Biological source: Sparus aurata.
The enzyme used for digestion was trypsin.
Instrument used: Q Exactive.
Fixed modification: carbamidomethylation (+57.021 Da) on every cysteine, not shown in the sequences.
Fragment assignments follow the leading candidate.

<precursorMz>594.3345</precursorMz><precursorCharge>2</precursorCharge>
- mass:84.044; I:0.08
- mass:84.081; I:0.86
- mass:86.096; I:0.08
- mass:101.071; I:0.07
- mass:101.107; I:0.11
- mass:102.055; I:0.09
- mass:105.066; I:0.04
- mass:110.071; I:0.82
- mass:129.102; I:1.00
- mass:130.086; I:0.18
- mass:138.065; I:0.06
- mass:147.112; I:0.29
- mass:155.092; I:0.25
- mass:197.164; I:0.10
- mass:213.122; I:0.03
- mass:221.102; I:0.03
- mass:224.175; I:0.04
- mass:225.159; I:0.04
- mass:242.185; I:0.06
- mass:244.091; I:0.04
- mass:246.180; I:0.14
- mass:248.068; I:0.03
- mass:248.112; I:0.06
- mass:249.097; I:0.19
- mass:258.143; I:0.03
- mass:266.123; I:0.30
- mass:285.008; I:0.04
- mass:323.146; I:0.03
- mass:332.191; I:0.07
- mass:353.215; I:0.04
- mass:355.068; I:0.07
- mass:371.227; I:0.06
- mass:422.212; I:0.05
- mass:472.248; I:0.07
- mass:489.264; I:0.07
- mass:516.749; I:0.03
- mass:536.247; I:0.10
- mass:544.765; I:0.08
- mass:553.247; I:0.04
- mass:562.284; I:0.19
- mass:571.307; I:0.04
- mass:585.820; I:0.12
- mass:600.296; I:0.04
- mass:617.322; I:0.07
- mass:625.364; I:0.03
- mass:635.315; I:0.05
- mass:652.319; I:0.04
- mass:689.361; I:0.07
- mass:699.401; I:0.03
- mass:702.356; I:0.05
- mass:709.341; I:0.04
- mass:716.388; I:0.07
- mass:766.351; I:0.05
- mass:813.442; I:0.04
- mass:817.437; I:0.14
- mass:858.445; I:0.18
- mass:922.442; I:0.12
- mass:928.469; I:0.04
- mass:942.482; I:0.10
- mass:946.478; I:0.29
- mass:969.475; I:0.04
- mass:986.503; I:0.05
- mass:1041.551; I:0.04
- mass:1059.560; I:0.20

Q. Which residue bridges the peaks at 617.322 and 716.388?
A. For a gap of 99.066, the match is valine (V), with residue mass 99.068.

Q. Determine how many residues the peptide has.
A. It has 10 residues.

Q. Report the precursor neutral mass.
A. 1186.654 Da, which is the difference m/z − 1.00728 multiplied by 2.

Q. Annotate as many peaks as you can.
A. 84.044 is Imm-E-18, 84.081 is Imm-K-17, 86.096 is Imm-L/I, 101.071 is Imm-Q, 101.107 is a1, 102.055 is Imm-E, 129.102 is y1-18, 130.086 is y1-17, 147.112 is y1, 224.175 is b2-18, 225.159 is b2-17, 242.185 is b2, 246.180 is y2, 353.215 is b3-18, 371.227 is b3, 489.264 is y4, 585.820 is precursor-17^2+, 600.296 is y5-17, 617.322 is y5, 699.401 is b6, 716.388 is y6, 813.442 is b7, 817.437 is y7, 928.469 is y8-18, 942.482 is b8, 946.478 is y8, 1041.551 is b9, 1059.560 is y9

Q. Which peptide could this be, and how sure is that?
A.
  KLETVQNEVK (prob. 99%)

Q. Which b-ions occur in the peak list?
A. b2, b3, b6, b7, b8 and b9.